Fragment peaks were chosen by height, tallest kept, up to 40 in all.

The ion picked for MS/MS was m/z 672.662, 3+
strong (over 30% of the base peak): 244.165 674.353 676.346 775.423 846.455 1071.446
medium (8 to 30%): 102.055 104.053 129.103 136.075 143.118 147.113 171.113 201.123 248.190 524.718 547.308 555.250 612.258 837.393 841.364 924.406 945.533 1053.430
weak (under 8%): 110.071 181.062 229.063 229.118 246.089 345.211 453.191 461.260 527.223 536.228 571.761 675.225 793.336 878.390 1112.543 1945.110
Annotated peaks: y1+ +K = 147.113, y2+ +P = 244.165, y3+ +T = 345.211, y5+ +TT = 547.308, y6+ +E = 676.346, y7+ +V = 775.423, y8+ +A = 846.455, y9+ +V = 945.533, y13++ = 674.353, b2+ +MN = 246.089, b5+ +TQH = 612.258, b8+ +GTA = 841.364, b10+ +TE = 1071.446, b10++ = 536.228, y1-H2O+ = 129.103, b2-NH3+ = 229.063, b9-H2O+ = 924.406, b10-H2O+ = 1053.430, b10-H2O++ = 527.223, b17-NH3++ = 878.390, int VA-CO = 143.118, int VA = 171.113, int EV-CO = 201.123, int EV = 229.118, Imm-E = 102.055, Imm-M = 104.053, Imm-H = 110.071
Possible sequences:
- MNTQHGTATEVAVETTTPK (confident, 99%)
Modified residues: none
Chemical formula: C83H138N24O32S
Monoisotopic mass: 2014.9630 Da
Bond coverage: 12 of 18
Source protein: Tyrosine-protein kinase BAZ1B (BAZ1B, Q9UIG0)
Protein positions: 967-985
Protein's organism: Homo sapiens
Precursor neutral mass: 2014.964 Da

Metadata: Source organism: Homo sapiens. Fragmentation technique: HCD.